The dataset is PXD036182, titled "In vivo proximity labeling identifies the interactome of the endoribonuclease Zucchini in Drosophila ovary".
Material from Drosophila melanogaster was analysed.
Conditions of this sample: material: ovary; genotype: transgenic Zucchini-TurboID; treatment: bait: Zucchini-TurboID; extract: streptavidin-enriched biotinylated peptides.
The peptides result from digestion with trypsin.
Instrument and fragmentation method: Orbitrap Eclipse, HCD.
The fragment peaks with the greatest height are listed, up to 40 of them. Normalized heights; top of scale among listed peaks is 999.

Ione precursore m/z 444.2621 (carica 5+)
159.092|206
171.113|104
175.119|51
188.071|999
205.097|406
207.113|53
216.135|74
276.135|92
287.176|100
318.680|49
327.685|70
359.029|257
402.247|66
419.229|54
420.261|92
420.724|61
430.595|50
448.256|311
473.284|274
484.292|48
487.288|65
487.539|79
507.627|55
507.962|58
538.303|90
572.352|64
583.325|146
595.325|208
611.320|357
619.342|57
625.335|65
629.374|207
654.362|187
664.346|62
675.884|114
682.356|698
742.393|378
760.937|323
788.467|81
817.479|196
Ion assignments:
- 171.11: b2+
- 175.12: y1+
- 402.25: y3+
- 473.28: y4+
- 507.63: y14+++
- 507.96: y14+++ isotope
- 572.35: y5+
- 619.34: y11++
- 629.37: y6+
- 675.88: y12++
- 760.94: y14++
- 817.48: y15++
Candidate: GLTPSKIGIILRDSHGVAQVR
Assignment confidence: 0.99
Mods: none; Calculated monoisotopic mass: 2216.2753 Da; Explained intensity: 23%; Cleavages seen: 10 of 20; Protein: Small ribosomal subunit protein uS15 (RpS13, Q03334); Protein positions: 44-64; Neutral mass: 2216.274 Da; Residues the ladder does not order: G1-L2, T3-K6, G8-I9, L11-H15, Q19-V20